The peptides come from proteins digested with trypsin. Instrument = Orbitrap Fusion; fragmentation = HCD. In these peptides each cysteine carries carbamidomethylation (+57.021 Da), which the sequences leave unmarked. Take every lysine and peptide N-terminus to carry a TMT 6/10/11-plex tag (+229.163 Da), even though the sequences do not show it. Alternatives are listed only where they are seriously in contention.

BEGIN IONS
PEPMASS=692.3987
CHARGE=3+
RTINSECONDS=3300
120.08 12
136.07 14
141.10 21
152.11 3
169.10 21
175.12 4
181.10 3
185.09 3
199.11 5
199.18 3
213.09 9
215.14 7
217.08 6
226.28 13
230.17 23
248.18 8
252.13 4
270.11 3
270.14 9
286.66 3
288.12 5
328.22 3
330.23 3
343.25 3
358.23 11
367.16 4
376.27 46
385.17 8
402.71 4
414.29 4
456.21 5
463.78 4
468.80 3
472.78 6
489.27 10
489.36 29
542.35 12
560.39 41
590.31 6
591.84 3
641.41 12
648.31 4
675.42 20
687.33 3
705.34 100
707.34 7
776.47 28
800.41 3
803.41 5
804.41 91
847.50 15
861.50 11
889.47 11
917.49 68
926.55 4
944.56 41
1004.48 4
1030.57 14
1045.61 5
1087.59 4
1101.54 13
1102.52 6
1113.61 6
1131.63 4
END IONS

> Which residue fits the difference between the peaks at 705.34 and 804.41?
The separation is 99.07, consistent with valine (V) at residue mass 99.07.

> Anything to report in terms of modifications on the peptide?
The answer is no.

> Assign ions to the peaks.
376.27 = y1 +K, 489.36 = y2 +L, 560.39 = y3 +A, 675.42 = y4 +D, 776.47 = y5 +T, 847.50 = y6 +A, 944.56 = y7 +P, 472.78 = y7 2+, 1045.61 = y8 +T, 358.23 = b1 +Q, 489.27 = b2 +M, 705.34 = b4 +TD, 804.41 = b5 +V, 917.49 = b6 +L, 1030.57 = b7 +L, 1131.63 = b8 +T, 926.55 = y7-H2O, 463.78 = y7-H2O 2+, 687.33 = b4-H2O, 1113.61 = b8-H2O, 330.23 = a1, 141.10 = internal-PA-CO, 169.10 = internal-PA, 181.10 = internal-TP-H2O, 199.11 = internal-TP, 215.14 = internal-LT, 217.08 = internal-TD, 252.13 = internal-TPA-H2O, 270.11 = internal-ATD-H2O, 270.14 = internal-TPA, 288.12 = internal-ATD, 328.22 = internal-LLT, 385.17 = internal-PATD, 456.21 = internal-PATDA, 230.17 = tag ion

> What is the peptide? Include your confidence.
* QMTDVLLTPATDALK	0.99